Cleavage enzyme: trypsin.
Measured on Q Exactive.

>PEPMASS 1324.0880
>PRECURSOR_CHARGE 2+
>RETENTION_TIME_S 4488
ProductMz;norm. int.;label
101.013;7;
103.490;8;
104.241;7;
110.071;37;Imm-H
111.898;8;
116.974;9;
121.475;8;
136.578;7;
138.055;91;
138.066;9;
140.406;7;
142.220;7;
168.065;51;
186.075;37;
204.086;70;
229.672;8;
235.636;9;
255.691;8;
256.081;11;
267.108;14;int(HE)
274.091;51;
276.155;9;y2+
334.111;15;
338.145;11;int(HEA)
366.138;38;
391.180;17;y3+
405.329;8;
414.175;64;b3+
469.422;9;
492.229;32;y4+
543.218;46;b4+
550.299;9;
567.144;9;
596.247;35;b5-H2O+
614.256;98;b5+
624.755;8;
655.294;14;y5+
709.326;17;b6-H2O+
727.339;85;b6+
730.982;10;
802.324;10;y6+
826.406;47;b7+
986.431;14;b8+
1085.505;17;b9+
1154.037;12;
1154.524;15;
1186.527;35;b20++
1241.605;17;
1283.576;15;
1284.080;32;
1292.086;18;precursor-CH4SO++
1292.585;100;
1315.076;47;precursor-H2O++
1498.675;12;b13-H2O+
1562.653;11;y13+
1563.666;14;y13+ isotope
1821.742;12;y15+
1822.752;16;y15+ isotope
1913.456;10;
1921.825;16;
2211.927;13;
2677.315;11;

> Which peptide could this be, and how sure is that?
EFHEAIVC(cam)VGMDKSEIM(ox)YTDEK (prob. 0.95)